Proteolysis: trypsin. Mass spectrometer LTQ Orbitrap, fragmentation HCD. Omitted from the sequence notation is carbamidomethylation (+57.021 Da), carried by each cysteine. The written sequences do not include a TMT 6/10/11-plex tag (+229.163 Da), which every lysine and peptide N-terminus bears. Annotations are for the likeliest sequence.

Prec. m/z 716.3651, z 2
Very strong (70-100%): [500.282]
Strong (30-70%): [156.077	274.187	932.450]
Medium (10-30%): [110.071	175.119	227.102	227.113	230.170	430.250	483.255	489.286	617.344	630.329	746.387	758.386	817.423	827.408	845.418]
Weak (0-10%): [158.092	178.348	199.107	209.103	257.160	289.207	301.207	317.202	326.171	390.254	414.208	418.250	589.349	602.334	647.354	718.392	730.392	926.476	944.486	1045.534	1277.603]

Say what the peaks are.
ion	m/z
y1 +R	175.12
y2 +V	274.19
y4 +PE	500.28
b1 +S	317.20
b2 +T	418.25
b3 +A	489.29
b4 +Q	617.34
b5 +E	746.39
b6 +A	817.42
b7 +D	932.45
y1-NH3	158.09
y2-NH3	257.16
y4-NH3	483.26
a1	289.21
a2	390.25
a4	589.35
a5	718.39
internal PE-CO	199.11
internal PE	227.10
internal PEV	326.17
tag ion	230.17

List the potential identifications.
STAQEADPEVR
Estimated probability: 0.99